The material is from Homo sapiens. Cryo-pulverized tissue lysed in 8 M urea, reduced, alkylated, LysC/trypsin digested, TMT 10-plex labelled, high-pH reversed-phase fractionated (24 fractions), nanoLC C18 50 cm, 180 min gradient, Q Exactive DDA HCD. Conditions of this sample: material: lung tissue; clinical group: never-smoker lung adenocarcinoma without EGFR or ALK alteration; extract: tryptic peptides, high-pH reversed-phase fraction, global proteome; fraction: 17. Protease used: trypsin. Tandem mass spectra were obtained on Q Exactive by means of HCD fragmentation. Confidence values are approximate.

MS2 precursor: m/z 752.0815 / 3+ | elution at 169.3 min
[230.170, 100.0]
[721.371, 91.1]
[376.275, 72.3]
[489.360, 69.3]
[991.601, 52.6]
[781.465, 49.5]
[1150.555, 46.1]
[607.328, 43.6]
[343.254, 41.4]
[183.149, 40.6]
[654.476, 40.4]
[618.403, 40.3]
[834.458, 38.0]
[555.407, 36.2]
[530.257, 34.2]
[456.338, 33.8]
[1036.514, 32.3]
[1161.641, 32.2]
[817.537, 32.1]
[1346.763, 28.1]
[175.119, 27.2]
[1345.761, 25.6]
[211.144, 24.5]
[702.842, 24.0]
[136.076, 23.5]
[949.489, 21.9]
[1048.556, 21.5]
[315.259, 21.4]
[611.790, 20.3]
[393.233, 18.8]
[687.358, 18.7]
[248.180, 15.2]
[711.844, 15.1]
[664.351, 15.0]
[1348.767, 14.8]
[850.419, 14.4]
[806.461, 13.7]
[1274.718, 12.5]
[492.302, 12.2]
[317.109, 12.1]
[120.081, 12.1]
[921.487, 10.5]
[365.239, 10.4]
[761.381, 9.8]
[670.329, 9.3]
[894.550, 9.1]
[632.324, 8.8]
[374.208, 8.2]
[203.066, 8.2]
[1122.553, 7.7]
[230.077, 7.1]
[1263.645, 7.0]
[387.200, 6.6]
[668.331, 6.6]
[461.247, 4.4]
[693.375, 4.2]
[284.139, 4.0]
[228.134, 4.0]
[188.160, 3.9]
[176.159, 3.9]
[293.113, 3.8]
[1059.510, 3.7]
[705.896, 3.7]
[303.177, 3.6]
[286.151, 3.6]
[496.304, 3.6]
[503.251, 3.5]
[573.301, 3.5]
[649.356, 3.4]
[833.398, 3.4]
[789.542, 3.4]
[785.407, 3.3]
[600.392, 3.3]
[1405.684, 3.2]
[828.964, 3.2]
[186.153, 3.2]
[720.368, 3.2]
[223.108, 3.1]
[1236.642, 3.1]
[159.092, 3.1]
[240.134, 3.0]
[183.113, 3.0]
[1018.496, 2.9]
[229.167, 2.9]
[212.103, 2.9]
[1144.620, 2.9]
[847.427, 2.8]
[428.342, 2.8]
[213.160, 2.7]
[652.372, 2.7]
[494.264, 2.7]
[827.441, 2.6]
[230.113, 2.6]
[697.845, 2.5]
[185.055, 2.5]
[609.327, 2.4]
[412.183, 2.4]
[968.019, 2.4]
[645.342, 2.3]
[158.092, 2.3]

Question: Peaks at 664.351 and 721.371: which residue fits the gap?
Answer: The peaks are 57.020 apart, matching glycine (G) with residue mass 57.021.

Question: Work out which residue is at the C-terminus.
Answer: K, that is, lysine.

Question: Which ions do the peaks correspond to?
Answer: 376.275 [y1 +K[+229.1629]], 489.360 [y2 +L], 618.403 [y3 +E], 781.465 [y4 +Y], 894.550 [y5 +L], 991.601 [y6 +P], 496.304 [y6++], 393.233 [b1 +[+229.1629]-Y], 492.302 [b2 +V], 607.328 [b3 +D], 664.351 [b4 +G], 721.371 [b5 +G], 834.458 [b6 +I], 921.487 [b7 +S], 1036.514 [b8 +D], 1150.555 [b9 +N], 1263.645 [b10 +L], 600.392 [y3-H2O], 1018.496 [b8-H2O], 365.239 [a1], 693.375 [a5], 806.461 [a6], 183.149 [internal LP-CO], 185.055 [internal SD-H2O], 203.066 [internal SD], 211.144 [internal LP], 228.134 [internal NL], 230.077 [internal DN], 293.113 [internal YE], 317.109 [internal SDN], 374.208 [internal PLY], 503.251 [internal PLYE], 136.076 [Imm-Y], 230.170 [whole tag]

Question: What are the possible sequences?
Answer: [+229.1629]-YVDGGISDNLPLYELK[+229.1629]
Confidence: high, 99%
Other candidates: none in contention